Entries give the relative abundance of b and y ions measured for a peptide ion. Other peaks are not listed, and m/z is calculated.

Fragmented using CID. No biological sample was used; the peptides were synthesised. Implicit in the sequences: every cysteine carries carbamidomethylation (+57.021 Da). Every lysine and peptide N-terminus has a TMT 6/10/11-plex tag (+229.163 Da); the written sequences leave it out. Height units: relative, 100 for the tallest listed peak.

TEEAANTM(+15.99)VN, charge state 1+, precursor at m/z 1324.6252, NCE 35
460.260[30] "b2"
589.303[58] "b3"
660.340[58] "b4"
731.377[97] "b5"
845.420[79] "b6"
865.372[9] "y8"
946.468[100] "b7"
1093.503[45] "b8"
1192.572[70] "b9"

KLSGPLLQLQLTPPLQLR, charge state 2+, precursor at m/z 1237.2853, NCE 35
416.262[2] "y3"
587.428[36] "b1"
626.398[6] "y5"
700.512[18] "b2"
704.968[4] "b9²⁺"
723.451[80] "y6"
766.980[7] "y13²⁺"
768.997[8] "b10²⁺"
787.544[16] "b3"
815.506[3] "y14²⁺"
824.499[22] "y7"
825.540[9] "b11²⁺"
844.566[14] "b4"
876.063[8] "b12²⁺"
887.533[6] "y16²⁺"
924.590[4] "b13²⁺"
937.583[19] "y8"
941.618[7] "b5"
973.116[3] "b14²⁺"
1029.658[4] "b15²⁺"
1054.703[13] "b6"
1065.641[21] "y9"
1093.688[2] "b16²⁺"
1150.229[11] "b17²⁺"
1167.786[26] "b7"
1178.726[32] "y10"
1295.845[28] "b8"
1306.784[22] "y11"
1408.929[21] "b9"
1419.868[10] "y12"
1532.952[3] "y13"
1536.988[24] "b10"
1630.005[24] "y14"
1650.072[39] "b11"
1687.026[37] "y15"
1751.120[100] "b12"
1774.058[44] "y16"
1848.172[2] "b13"
1887.143[39] "y17"

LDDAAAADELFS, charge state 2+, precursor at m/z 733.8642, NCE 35
253.118[2] "y2"
610.272[4] "y5"
644.345[2] "b4"
681.309[100] "y6"
715.382[7] "b5"
752.346[2] "y7"
786.419[6] "b6"
823.383[2] "y8"
857.457[10] "b7"
972.484[3] "b8"
1101.526[9] "b9"
1214.610[12] "b10"

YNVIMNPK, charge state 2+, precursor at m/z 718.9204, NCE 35
376.276[20] "y1"
393.234[15] "b1"
473.328[100] "y2"
507.276[40] "b2"
587.371[22] "y3"
606.345[69] "b3"
831.496[40] "y5"
850.469[33] "b5"
930.564[11] "y6"
964.512[52] "b6"
1044.607[20] "y7"
1061.565[1] "b7"

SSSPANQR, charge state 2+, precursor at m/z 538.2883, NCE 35
175.119[20] "y1"
244.632[1] "y4²⁺"
293.159[2] "y5²⁺"
303.178[11] "y2"
317.202[18] "b1"
404.234[25] "b2"
417.220[6] "y3"
488.258[3] "y4"
491.266[100] "b3"
585.310[50] "y5"
588.319[2] "b4"
659.356[90] "b5"
672.342[30] "y6"
759.374[49] "y7"
773.399[65] "b6"
901.458[41] "b7"

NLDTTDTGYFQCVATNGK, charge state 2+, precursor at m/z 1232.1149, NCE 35
344.213[2] "b1"
376.276[3] "y1"
433.297[12] "y2"
457.297[13] "b2"
547.340[8] "y3"
572.324[47] "b3"
648.388[22] "y4"
673.372[9] "b4"
719.425[29] "y5"
774.419[14] "b5"
787.895[2] "y12²⁺"
818.493[12] "y6"
845.409[4] "y13²⁺"
889.446[100] "b6"
946.456[8] "y15²⁺"
978.524[28] "y7"
990.494[12] "b7"
1003.970[2] "y16²⁺"
1047.516[11] "b8"
1106.583[11] "y8"
1210.579[39] "b9"
1253.651[20] "y9"
1357.647[14] "b10"
1416.714[10] "y10"
1473.736[19] "y11"
1485.706[17] "b11"
1574.783[54] "y12"
1645.737[6] "b12"
1689.810[7] "y13"
1744.805[10] "b13"
1790.858[6] "y14"
1815.842[6] "b14"
1891.906[28] "y15"
1916.890[3] "b15"

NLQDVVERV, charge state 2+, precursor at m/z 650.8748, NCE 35
274.187[3] "y2"
344.213[3] "b1"
457.297[2] "b2"
502.298[5] "y4"
585.356[3] "b3"
592.335[12] "b8²⁺"
601.367[100] "y5"
700.383[28] "b4"
716.394[2] "y6"
799.451[6] "b5"
844.452[2] "y7"
898.520[5] "b6"
957.536[3] "y8"
1027.562[5] "b7"

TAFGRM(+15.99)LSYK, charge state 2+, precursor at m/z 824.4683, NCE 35
331.218[19] "b1"
376.276[81] "y1"
402.255[14] "b2"
521.799[12] "y6²⁺"
539.339[44] "y2"
549.323[21] "b3"
550.310[5] "y7²⁺"
555.302[5] "b8²⁺"
606.345[12] "b4"
623.844[9] "y8²⁺"
626.371[33] "y3"
636.834[40] "b9²⁺"
659.363[30] "y9²⁺"
739.455[33] "y4"
762.446[100] "b5"
886.491[23] "y5"
909.481[7] "b6"
1022.565[16] "b7"
1099.613[9] "y7"
1109.598[12] "b8"
1246.682[12] "y8"
1272.661[42] "b9"
1317.719[12] "y9"